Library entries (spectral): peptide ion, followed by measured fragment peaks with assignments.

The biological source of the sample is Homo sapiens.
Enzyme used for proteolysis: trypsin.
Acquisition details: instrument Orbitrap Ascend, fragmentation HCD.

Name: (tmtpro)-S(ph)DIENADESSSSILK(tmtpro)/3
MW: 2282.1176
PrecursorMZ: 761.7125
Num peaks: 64
157.060 5 int. SS-H2O
169.061 3
175.071 3 int. SS
181.061 4
186.087 6 int. NA
199.071 3 int. ES-H2O
217.082 4 int. ES
226.082 8 int. EN-H2O
230.170 5
244.092 5 int. EN
245.076 13 int. DE
286.103 3
287.680 3
301.115 3 int. NAD
305.214 3 intact tag
313.114 3
314.098 5 int. DES-H2O
316.114 4 int. ADE
332.108 3 int. DES
366.198 3
413.130 4
423.220 5
430.155 7 int. ENAD
450.317 3
451.319 58 y1
458.738 4
472.208 5 b1
489.262 11 b2-H3PO4
507.726 7
516.251 3
563.401 4
564.404 100 y2
565.241 3
574.352 3
587.239 6 b2
602.346 15 b3-H3PO4
629.763 3
630.263 3
664.273 3
664.772 3
672.328 6 a3
677.487 15 y3
700.324 27 b3
712.842 4
713.351 6
731.388 17 b4-H3PO4
764.520 13 y4
815.531 3
829.366 21 b4
845.432 8 b5-H3PO4
851.552 8 y5
916.468 10 b6-H3PO4
938.583 4 y6
943.407 13 b5
1014.446 17 b6
1025.615 3 y7
1031.496 9 b7-H3PO4
1129.470 10 b7
1160.541 5 b8-H3PO4
1258.516 8 b8
1327.538 4 b9-H2O
1490.659 3
1570.616 3
1571.625 4
Estimated confidence: near certain